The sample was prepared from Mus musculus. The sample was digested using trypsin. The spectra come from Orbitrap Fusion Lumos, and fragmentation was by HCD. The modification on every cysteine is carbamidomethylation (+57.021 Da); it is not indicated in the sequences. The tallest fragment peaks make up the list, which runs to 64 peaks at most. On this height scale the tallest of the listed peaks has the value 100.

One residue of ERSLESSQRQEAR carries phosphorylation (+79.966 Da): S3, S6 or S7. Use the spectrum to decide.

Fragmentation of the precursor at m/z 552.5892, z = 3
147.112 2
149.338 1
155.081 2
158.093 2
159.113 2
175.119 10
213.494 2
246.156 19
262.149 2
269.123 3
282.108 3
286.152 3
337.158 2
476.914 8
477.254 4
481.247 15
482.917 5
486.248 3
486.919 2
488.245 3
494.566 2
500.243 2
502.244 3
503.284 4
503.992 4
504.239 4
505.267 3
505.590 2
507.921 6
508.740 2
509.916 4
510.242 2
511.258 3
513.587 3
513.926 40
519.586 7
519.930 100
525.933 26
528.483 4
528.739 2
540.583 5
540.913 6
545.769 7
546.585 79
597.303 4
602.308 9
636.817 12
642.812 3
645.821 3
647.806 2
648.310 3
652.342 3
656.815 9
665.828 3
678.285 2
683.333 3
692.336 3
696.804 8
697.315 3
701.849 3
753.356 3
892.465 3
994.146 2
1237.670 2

S3 accounts for y8²⁺ at 481.247, y9²⁺ at 545.769 and y10²⁺ at 602.308, which S6 cannot do. y8²⁺ at 481.247, y9²⁺ at 545.769 and y10²⁺ at 602.308 can be explained by S3 but not by S7. Result: site S3, ERS[Phospho]LESSQRQEAR.

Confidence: 99%
Fragment matches: y1 = 175.119 | y2 = 246.156 | y8²⁺ = 481.247 | y9²⁺ = 545.769 | y10²⁺ = 602.308 | b2 = 286.152 | y1-NH3 = 158.093 | y11-H3PO4²⁺ = 636.817 | b2-NH3 = 269.123 | b5-H3PO4 = 597.303 | b11-H3PO4²⁺ = 656.815 | b11-H2O²⁺ = 696.804 | b12-H3PO4²⁺ = 692.336 | precursor-H3PO4³⁺ = 519.930 | precursor-H2O³⁺ = 546.585